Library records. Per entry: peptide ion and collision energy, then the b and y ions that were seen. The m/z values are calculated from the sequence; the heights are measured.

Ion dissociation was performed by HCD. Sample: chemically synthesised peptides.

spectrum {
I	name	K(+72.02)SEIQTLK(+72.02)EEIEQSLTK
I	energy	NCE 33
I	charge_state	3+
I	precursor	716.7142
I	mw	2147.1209
147.1128 : 26 "y1",
248.1605 : 43 "y2",
288.1554 : 24 "b2",
361.2445 : 11 "y3",
417.1980 : 52 "b3",
448.2766 : 46 "y4",
530.2820 : 47 "b4",
536.7979 : 10 "b8^2",
576.3351 : 57 "y5",
638.8352 : 15 "y10^2",
658.3406 : 23 "b5",
705.3777 : 87 "y6",
759.3883 : 31 "b6",
818.4618 : 53 "y7",
872.4724 : 32 "b7",
947.5044 : 84 "y8",
1076.5470 : 100 "y9",
1276.6631 : 57 "y10"
}

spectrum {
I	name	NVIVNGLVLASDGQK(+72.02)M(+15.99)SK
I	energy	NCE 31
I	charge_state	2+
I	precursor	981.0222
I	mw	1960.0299
147.1128 : 42 "y1",
214.1186 : 100 "b2",
234.1448 : 17 "y2",
327.2027 : 95 "b3",
381.1802 : 19 "y3",
426.2711 : 19 "b4",
520.2399 : 2 "y9^2",
540.3140 : 6 "b5",
581.2963 : 23 "y4",
597.3355 : 22 "b6",
626.3161 : 2 "y11^2",
709.3549 : 10 "y5",
710.4196 : 14 "b7",
711.3689 : 10 "y13^2",
766.3763 : 18 "y6",
768.3903 : 4 "y14^2",
809.4880 : 7 "b8",
864.4535 : 2 "b16^2",
874.4666 : 2 "y16^2",
881.4033 : 16 "y7",
907.9695 : 1 "b17^2",
922.5720 : 1 "b9",
968.4354 : 33 "y8",
1039.4724 : 42 "y9",
1152.5565 : 35 "y10",
1251.6249 : 29 "y11",
1364.7090 : 15 "y12",
1421.7305 : 6 "y13",
1535.7734 : 7 "y14",
1634.8418 : 9 "y15",
1747.9259 : 4 "y16"
}

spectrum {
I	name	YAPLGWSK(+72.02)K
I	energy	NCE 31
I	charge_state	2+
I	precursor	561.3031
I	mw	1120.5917
147.1128 : 10 "y1",
235.1077 : 20 "b2",
310.6738 : 1 "y4^2",
332.1605 : 4 "b3",
347.2289 : 9 "y2",
395.7265 : 1 "y6^2",
434.2609 : 16 "y3",
444.2529 : 100 "y7^2",
479.7715 : 3 "y8^2",
620.3402 : 13 "y4",
677.3617 : 82 "y5",
790.4457 : 30 "y6",
887.4985 : 36 "y7",
958.5356 : 3 "y8"
}

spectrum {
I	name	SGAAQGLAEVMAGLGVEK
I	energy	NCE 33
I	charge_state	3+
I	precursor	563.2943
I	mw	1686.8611
145.0608 : 9 "b2",
147.1128 : 11 "y1",
216.0979 : 17 "b3",
273.1683 : 2 "y5^2",
276.1554 : 21 "y2",
287.1350 : 22 "b4",
337.1976 : 1 "y7^2",
375.2238 : 9 "y3",
402.7178 : 3 "y8^2",
415.1936 : 11 "b5",
432.2453 : 35 "y4",
472.2150 : 8 "b6",
545.3293 : 13 "y5",
585.2991 : 16 "b7",
602.3508 : 80 "y6",
656.3362 : 15 "b8",
673.3879 : 100 "y7",
785.3788 : 41 "b9",
804.4284 : 69 "y8",
884.4472 : 21 "b10",
903.4968 : 17 "y9",
1015.4877 : 1 "b11",
1032.5394 : 8 "y10",
1103.5765 : 4 "y11",
1273.6820 : 1 "y13"
}

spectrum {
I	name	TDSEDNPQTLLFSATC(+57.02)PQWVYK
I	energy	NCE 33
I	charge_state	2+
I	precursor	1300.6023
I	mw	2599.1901
147.1128 : 18 "y1",
217.0819 : 22 "b2",
304.1139 : 8 "b3",
310.1761 : 38 "y2",
409.2445 : 12 "y3",
548.1835 : 17 "b5",
595.3239 : 39 "y4",
662.2264 : 17 "b6",
820.4352 : 100 "y6",
980.4658 : 28 "y7",
1081.5135 : 29 "y8",
1152.5507 : 29 "y9",
1239.5826 : 67 "y10",
1386.6511 : 64 "y11",
1499.7351 : 43 "y12",
1612.8192 : 27 "y13",
1713.8669 : 16 "y14",
1938.9783 : 19 "y16"
}

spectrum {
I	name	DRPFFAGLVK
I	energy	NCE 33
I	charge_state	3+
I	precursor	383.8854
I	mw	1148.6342
147.1128 : 40 "y1",
246.1812 : 35 "y2",
272.1353 : 30 "b2",
359.2653 : 9 "y3",
369.1881 : 8 "b3",
416.2867 : 43 "y4",
487.3239 : 38 "y5",
516.2565 : 100 "b4",
634.3923 : 4 "y6",
663.3250 : 23 "b5",
791.3835 : 2 "b7"
}

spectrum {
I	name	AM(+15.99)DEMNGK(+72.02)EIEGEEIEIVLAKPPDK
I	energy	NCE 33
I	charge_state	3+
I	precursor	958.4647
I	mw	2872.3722
147.1128 : 5 "y1",
219.0798 : 11 "b2",
262.1397 : 3 "y2",
334.1067 : 9 "b3",
359.1925 : 11 "y3",
456.2453 : 100 "y4",
463.1493 : 9 "b4",
584.3402 : 18 "y5",
594.1898 : 5 "b5",
655.3774 : 15 "y6",
765.2542 : 3 "b7",
768.4614 : 24 "y7",
867.5298 : 20 "y8",
965.3703 : 5 "b8",
980.6139 : 10 "y9",
1094.4128 : 6 "b9",
1109.6565 : 11 "y10",
1207.4969 : 4 "b10",
1222.7406 : 3 "y11",
1336.5396 : 4 "b11",
1537.8472 : 5 "y14",
1666.8898 : 4 "y15"
}

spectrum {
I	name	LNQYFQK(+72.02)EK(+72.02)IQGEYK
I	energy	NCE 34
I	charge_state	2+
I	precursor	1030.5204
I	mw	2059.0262
147.1128 : 31 "y1",
228.1343 : 57 "b2",
310.1761 : 48 "y2",
356.1928 : 68 "b3",
496.2402 : 100 "y4",
519.2562 : 16 "b4",
624.2988 : 57 "y5",
737.3828 : 42 "y6",
937.4989 : 47 "y7",
1066.5415 : 53 "y8",
1266.6576 : 44 "y9",
1394.7162 : 15 "y10",
1541.7845 : 60 "y11"
}